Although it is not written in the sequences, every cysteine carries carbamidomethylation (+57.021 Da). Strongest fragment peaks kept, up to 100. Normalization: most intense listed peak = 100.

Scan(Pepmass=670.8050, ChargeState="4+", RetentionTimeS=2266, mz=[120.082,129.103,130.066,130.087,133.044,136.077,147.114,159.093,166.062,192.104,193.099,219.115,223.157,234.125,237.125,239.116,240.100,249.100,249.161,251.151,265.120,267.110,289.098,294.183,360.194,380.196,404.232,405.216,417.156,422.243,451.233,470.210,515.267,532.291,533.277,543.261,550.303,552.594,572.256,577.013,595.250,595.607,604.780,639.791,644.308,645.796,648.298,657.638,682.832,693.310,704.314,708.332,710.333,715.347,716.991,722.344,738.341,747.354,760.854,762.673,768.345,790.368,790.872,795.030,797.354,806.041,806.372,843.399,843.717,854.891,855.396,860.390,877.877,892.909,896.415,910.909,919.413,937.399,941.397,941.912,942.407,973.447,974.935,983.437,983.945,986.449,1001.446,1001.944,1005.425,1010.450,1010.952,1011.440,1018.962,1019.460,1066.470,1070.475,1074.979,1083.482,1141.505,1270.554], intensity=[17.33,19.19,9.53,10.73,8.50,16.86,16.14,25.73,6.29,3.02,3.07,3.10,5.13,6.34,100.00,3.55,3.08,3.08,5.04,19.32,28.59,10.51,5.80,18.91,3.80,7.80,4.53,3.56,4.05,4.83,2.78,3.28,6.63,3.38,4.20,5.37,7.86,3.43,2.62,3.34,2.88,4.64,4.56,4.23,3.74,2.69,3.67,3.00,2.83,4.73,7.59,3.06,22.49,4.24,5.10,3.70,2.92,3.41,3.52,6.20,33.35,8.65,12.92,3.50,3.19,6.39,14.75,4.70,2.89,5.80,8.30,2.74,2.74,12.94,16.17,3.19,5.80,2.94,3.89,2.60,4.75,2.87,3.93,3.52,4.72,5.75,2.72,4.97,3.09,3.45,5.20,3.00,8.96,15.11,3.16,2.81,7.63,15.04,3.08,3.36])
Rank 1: TYLHEAQEEHRNFEWCQQFK
Certainty: high
Other candidates: nothing close
Modifications: only the fixed ones; Precursor mass error: -0.6 ppm; Source protein: Rho GTPase-activating protein 190 isoform X1 (LOC113498072, A0A7E5VZJ4); Species: Trichoplusia ni; Residues whose order the peaks leave open: H10-F13
Peak labels:
- 120.082: imm. F
- 129.103: y1-18
- 130.087: y1-17
- 133.044: imm. C(cam)
- 136.077: imm. Y
- 147.114: y1
- 159.093: imm. W
- 223.157: int. LH-28
- 237.125: a2
- 239.116: int. HE-28
- 249.100: int. HE-18
- 251.151: int. LH
- 265.120: b2
- 267.110: int. HE
- 289.098: int. CQ
- 294.183: y2
- 360.194: b3-18
- 380.196: int. LHE
- 404.232: y3-18
- 405.216: y3-17
- 417.156: int. CQQ
- 422.243: y3
- 451.233: int. LHEA
- 515.267: b4
- 532.291: y4-18
- 533.277: y4-17
- 543.261: int. YLHE
- 550.303: y4
- 552.594: b13^3
- 595.607: b14^3
- 604.780: y18^4
- 644.308: b5
- 657.638: b15^3
- 693.310: y5-17
- 710.333: y5
- 715.347: b6
- 768.345: y17^3
- 790.368: y11^2
- 790.872: y11^2 isotope
- 806.041: y18^3
- 806.372: y18^3 isotope
- 843.399: b7
- 854.891: y12^2
- 855.396: y12^2 isotope
- 860.390: y19^3
- 892.909: b14^2
- 896.415: y6
- 910.909: y13-17^2
- 919.413: y13^2
- 974.935: y14-17^2
- 983.437: y14^2
- 983.945: y14^2 isotope
- 1010.450: y15-17^2
- 1010.952: y15-17^2 isotope
- 1018.962: y15^2
- 1019.460: y15^2 isotope
- 1074.979: y16-17^2
- 1083.482: y16^2

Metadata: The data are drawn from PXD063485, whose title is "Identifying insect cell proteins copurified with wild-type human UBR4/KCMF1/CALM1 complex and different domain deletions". This one is from Trichoplusia ni. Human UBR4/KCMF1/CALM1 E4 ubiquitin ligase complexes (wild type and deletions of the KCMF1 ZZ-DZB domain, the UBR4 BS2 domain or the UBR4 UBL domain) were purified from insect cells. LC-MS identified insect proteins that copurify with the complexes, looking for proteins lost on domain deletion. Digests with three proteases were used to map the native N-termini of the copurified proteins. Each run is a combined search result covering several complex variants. The sample: strain: High Five cells; material: purified recombinant human UBR4/KCMF1/CALM1 complex with copurified insect proteins; extract: HisTrap affinity and size-exclusion purification. The digest was prepared with trypsin. MS instrument: Orbitrap Exploris 480 | fragmentation: HCD.